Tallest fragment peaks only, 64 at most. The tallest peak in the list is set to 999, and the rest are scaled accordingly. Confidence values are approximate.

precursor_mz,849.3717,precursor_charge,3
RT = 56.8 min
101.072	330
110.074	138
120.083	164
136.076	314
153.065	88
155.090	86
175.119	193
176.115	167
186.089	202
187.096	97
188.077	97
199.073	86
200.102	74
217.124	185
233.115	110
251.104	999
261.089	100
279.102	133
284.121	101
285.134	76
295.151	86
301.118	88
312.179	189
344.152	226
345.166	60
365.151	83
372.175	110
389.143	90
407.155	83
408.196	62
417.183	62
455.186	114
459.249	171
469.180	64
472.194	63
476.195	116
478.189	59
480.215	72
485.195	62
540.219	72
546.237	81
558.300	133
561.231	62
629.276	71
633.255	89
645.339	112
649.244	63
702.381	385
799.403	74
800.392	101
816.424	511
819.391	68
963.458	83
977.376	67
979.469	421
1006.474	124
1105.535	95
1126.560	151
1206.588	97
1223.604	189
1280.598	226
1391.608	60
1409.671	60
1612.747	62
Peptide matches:
#1 DYQSANAQGDSEGPFYNGSVFHR | 99%
Modified residues: none; Formula: C110H152N32O39; Calculated mass: 2545.0894 Da; Explained intensity: 63%; Cleavages seen: 13 of 22; Protein: Peptidyl-prolyl cis-trans isomerase (Cgl0034, Q8NUA5); Observed mass: 2545.093 Da; Order not shown by the fragments: D1-Y2, S4-S11, S19-V20
Annotated peaks: y1 +R (175.119) | y2 +H (312.179) | y3 +F (459.249) | y5 +SV (645.339) | y6 +G (702.381) | y7 +N (816.424) | y8 +Y (979.469) | y9 +F (1126.560) | y10 +P (1223.604) | y11 +G (1280.598) | y12 +E (1409.671) | b2 +DY (279.102) | b3 +Q (407.155) | y2-NH3 (295.151) | y7-NH3 (799.403) | y10-NH3 (1206.588) | b2-H2O (261.089) | b3-H2O (389.143) | a2 (251.104) | int. AN (186.089) | int. AQ (200.102) | int. FH (285.134) | int. QGD (301.118) | int. PFY (408.196) | imm Q (101.072) | imm H (110.074) | imm F (120.083) | imm Y (136.076)

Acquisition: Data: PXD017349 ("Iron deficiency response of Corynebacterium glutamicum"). organism=Corynebacterium glutamicum ATCC 13032. The protease used was trypsin. The instrument was TripleTOF 6600.